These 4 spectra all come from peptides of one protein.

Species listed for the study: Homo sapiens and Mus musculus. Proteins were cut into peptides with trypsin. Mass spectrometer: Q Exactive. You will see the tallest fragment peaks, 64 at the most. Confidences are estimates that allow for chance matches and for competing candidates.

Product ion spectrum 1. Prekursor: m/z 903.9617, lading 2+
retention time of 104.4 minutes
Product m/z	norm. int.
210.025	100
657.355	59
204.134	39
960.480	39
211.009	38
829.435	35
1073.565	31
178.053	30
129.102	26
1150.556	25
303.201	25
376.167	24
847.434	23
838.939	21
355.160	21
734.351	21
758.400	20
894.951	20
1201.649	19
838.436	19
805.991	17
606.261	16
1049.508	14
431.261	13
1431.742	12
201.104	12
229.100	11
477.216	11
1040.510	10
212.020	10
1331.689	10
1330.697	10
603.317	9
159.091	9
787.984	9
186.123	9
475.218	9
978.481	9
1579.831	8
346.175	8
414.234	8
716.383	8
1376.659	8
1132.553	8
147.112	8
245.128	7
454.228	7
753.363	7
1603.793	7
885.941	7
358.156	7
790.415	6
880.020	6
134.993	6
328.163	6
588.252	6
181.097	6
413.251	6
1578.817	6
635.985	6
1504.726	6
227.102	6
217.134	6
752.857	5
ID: MPFTEKIMATPEQVGK 99%
What each peak is:
ion	m/z
y1	147.112
y2	204.134
y3	303.201
y4	431.261
y6	657.355
y7	758.400
y8	829.435
y9	960.480
y10	1073.565
y11	1201.649
y12	1330.697
y13	1431.742
y13^2	716.383
y14	1578.817
y15^2	838.436
b2	229.100
b3	376.167
b4	477.216
b5	606.261
b6	734.351
b7	847.434
b8	978.481
b9	1049.508
b10	1150.556
b12	1376.659
b13	1504.726
b13^2	752.857
b14	1603.793
y1-H2O	129.102
y2-H2O	186.123
y4-H2O	413.251
y4-NH3	414.234
b3-H2O	358.156
b5-H2O	588.252
b10-H2O	1132.553
a2	201.104
parent-H2O^2	894.951
int. PF-CO	217.134
int. PE	227.102
int. PF	245.128
int. PFT-H2O	328.163
int. PFT	346.175
int. PEQ	355.160
int. PEQV	454.228
int. PFTE	475.218
b13^2 13C	753.363
y15^2 13C	838.939
y12 13C	1331.689
y14 13C	1579.831

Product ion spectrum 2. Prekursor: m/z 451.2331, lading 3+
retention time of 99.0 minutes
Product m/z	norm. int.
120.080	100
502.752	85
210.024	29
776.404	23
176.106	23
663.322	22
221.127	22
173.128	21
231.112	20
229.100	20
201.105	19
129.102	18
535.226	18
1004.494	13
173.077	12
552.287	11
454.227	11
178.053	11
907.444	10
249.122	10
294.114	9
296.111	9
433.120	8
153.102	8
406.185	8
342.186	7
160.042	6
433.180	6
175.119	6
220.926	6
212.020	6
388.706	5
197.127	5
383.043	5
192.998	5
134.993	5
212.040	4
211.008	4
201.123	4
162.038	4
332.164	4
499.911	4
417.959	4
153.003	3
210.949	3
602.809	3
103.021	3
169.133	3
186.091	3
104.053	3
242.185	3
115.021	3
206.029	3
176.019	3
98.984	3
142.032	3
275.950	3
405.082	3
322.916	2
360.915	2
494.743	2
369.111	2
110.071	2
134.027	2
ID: FTVPMLKEAC[Carbamidomethyl]R 99%
What each peak is:
ion	m/z
y1	175.119
y3	406.185
y4	535.226
y5	663.322
y5^2	332.164
y6	776.404
y6^2	388.706
y7	907.444
y7^2	454.227
y8	1004.494
y8^2	502.752
y9^2	552.287
y10^2	602.809
b2	249.122
b2-H2O	231.112
a2	221.127
int. VP-CO	169.133
int. TV-CO	173.128
int. VP	197.127
int. PM-CO	201.105
int. TV	201.123
int. PM	229.100
int. LK	242.185
Imm-M	104.053
Imm-F	120.080

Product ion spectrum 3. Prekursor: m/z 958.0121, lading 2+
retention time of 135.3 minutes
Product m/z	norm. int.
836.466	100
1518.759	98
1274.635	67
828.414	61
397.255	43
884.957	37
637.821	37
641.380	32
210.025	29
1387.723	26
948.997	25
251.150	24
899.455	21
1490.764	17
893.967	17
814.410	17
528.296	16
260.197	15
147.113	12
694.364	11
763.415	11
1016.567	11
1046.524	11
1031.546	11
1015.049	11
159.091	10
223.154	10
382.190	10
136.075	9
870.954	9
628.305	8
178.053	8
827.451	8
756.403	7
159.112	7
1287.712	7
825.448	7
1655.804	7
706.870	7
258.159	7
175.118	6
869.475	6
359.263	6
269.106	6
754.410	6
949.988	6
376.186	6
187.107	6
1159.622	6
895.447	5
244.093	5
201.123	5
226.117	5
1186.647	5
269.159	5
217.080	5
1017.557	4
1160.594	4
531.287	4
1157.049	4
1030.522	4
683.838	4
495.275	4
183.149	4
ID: AGDLRDTGIFLDLMHLK 99%
What each peak is:
ion	m/z
y1	147.113
y2	260.197
y3	397.255
y4	528.296
y5	641.380
y6	756.403
y8	1016.567
y11	1287.712
y14^2	836.466
b3	244.093
b6	628.305
b9	899.455
b10	1046.524
b11	1159.622
b12	1274.635
b12^2	637.821
b13	1387.723
b13^2	694.364
b14	1518.759
b15	1655.804
b15^2	828.414
b16^2	884.957
y14-H2O^2	827.451
a14	1490.764
parent-H2O^2	948.997
int. DT	217.080
int. HL-CO	223.154
int. HL	251.150
int. MH	269.106
int. FLD	376.186
int. LMH	382.190
int. LMHL	495.275

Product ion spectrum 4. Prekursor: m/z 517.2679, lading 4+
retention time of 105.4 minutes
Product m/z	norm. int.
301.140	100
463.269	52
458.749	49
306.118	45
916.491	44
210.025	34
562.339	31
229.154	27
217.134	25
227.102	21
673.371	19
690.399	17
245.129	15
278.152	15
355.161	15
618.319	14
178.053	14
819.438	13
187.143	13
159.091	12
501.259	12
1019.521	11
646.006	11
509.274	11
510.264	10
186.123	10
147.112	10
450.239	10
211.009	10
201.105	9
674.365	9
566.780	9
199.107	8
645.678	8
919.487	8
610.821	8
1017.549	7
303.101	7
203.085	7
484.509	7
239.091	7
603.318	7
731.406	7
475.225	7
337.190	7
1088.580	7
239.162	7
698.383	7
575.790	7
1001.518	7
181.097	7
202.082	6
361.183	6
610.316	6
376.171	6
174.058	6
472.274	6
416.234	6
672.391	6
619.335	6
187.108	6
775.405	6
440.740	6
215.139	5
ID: MPFTEKIMATPEQVGKMK 99%
What each peak is:
ion	m/z
y1	147.112
y2	278.152
y4	463.269
y5	562.339
y6	690.399
y7	819.438
y8	916.491
y8^2	458.749
y9	1017.549
y9^2	509.274
y10	1088.580
y11^2	610.316
y16^2	919.487
y17^3	645.678
y17^4	484.509
b3	376.171
b10^2	575.790
y6-NH3	673.371
y6-NH3^2	337.190
y8-NH3^2	450.239
b10-H2O^2	566.780
a2	201.105
int. PEQ	355.161
int. VGKM	416.234
int. PFTEK	603.318
y11^2 13C	610.821

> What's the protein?
X-ray repair cross-complementing protein 6 (XRCC6, P12956, Homo sapiens).

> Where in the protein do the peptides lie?
AGDLRDTGIFLDLMHLK (190-206), MPFTEKIMATPEQVGK (446-461), MPFTEKIMATPEQVGKMK (446-463), FTVPMLKEACR (576-586).

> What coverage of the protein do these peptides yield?
Of 609 residues, they cover 46 (8%).